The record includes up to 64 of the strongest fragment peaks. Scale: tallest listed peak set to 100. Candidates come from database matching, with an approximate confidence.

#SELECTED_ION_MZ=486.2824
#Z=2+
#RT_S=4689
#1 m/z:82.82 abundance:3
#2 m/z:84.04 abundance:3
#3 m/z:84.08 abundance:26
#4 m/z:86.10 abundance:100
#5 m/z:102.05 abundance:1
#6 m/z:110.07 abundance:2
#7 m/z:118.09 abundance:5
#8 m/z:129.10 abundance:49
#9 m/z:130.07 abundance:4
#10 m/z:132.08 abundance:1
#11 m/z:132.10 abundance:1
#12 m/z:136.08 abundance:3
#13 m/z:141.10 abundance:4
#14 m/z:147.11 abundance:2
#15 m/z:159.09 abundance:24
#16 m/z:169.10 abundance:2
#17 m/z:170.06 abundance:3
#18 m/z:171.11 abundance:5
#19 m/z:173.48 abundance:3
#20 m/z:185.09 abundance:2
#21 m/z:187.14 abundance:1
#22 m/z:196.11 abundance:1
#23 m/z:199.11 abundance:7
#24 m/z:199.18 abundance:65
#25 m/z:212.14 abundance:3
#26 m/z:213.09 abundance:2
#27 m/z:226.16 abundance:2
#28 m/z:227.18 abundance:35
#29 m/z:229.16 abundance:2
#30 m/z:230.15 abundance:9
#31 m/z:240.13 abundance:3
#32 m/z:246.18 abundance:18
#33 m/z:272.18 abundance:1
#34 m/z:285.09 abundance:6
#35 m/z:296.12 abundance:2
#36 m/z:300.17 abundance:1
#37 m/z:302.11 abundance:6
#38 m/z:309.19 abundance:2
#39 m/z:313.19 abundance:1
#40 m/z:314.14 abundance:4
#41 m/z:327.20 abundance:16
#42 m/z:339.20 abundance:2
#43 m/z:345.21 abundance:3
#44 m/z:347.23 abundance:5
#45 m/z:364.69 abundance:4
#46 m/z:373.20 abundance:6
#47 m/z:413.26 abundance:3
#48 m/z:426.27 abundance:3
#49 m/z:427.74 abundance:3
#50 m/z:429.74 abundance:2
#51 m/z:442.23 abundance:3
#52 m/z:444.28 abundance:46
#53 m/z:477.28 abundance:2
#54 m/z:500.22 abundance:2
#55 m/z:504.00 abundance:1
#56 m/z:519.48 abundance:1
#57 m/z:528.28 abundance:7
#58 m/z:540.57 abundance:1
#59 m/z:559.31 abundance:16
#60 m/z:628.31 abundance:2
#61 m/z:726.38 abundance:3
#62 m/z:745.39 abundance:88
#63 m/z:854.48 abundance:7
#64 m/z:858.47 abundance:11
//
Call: LLWDPTKV
Match confidence: firm, 99%
Molecular formula: C47H74N10O12; Error: +1.5 ppm; Explained intensity: 84%; Backbone bonds with an ion: 7 of 7; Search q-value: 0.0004; Organism: Homo sapiens; Precursor neutral mass: 970.550 Da
Annotated peaks: {"86.10": "immonium L/I", "745.39": "y6", "199.18": "a2", "444.28": "y4", "227.18": "b2", "84.08": "immonium K-NH3", "159.09": "immonium W", "246.18": "y2", "327.20": "int(PTK)", "559.31": "y5", "858.47": "y7", "230.15": "int(TK)", "199.11": "int(PT)", "528.28": "b4", "854.48": "b7", "373.20": "y6^2", "302.11": "int(WD)", "347.23": "y3", "118.09": "y1", "171.11": "int(PT-CO)", "314.14": "int(DPT)", "364.69": "y6-NH3^2", "427.74": "b7^2", "726.38": "b6", "426.27": "y4-H2O", "212.14": "int(TK-H2O)", "413.26": "b3", "442.23": "int(DPTK)", "229.16": "y2-NH3", "309.19": "int(PTK-H2O)", "429.74": "y7^2", "477.28": "precursor-H2O^2", "500.22": "int(WDPT)", "185.09": "int(DP-CO)", "296.12": "int(DPT-H2O)", "213.09": "int(DP)", "272.18": "int(LW-CO)", "300.17": "int(LW)"}

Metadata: Biological source: Homo sapiens. Sample details: run type: fraction series; strain: SK-N-MC expressing HLA-A*02:01; material: cells; health: Ewing sarcoma; treatment: interferon gamma; dose: 100 IU/mL; time: 24 h; extract: HLA class I peptides (bb7.2 immunoprecipitation); fraction: 5. Keep in mind that nobody digested this sample with a protease before measuring it. Tandem mass spectra were obtained on Orbitrap Fusion by means of HCD fragmentation.